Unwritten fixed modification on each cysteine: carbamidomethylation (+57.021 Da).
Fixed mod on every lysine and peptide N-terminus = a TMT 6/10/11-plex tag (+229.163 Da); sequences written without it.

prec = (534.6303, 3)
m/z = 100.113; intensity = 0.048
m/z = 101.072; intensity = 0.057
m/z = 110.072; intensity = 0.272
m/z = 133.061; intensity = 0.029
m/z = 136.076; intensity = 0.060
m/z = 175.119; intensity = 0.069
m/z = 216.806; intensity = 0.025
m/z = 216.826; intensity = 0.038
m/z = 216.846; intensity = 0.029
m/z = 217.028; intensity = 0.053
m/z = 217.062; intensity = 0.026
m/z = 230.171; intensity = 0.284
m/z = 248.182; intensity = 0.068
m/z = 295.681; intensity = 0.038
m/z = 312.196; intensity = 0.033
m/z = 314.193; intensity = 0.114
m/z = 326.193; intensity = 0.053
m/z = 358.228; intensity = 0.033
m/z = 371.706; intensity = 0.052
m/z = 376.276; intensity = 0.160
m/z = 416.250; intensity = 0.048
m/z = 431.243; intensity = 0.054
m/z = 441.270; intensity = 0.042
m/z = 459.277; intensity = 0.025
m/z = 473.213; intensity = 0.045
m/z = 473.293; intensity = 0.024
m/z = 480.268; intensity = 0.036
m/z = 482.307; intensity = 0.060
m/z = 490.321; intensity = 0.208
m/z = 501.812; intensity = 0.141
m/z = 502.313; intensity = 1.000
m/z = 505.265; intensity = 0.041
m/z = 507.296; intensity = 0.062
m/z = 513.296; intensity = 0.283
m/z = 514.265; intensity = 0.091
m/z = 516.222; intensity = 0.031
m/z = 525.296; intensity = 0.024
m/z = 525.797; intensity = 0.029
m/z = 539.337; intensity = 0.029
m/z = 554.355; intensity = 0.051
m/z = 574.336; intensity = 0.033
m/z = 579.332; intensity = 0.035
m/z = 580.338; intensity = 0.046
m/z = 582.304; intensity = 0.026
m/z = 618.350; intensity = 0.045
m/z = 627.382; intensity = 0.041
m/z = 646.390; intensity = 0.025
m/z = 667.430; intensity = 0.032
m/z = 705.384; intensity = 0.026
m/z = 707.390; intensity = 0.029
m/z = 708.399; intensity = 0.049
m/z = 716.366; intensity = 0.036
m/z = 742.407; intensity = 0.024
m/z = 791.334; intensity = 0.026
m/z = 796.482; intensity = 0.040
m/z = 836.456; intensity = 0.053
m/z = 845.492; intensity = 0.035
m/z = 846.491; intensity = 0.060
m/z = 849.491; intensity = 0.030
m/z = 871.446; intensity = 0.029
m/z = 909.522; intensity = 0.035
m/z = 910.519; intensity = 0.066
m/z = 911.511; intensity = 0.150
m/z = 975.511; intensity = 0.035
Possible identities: {"M(ox)QILEDHNK": "99%"}
Mods: oxidation on M1; Molecular formula: C63[13C]8H118N16[15N]2O21S; Matched intensity: 40%; Residues the ladder does not order: M1-Q2
Marked peaks: 101.07 immonium Q; 110.07 immonium H; 230.17 tag ion; 314.19 y3 2+; 371.71 y4 2+; 376.28 y1; 441.27 b2-CH4SO; 473.29 y2-NH3; 490.32 y2; 505.27 b2; 513.30 p-CH4SO 3+; 554.36 b3-CH4SO; 618.35 b3; 627.38 y3; 742.41 y4; 796.48 b5-CH4SO; 871.45 y5; 911.51 b6-CH4SO; 975.51 b6

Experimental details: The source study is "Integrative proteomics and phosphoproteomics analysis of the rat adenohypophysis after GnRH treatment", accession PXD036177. The origin of the sample is Rattus norvegicus. Sample details: material: adenohypophysis; multiplexed conditions: negative control and GnRH (gonadorelin) treated. Enzymatic digestion was performed using trypsin. Instrument used: Q Exactive HF. Fragmentation used: HCD.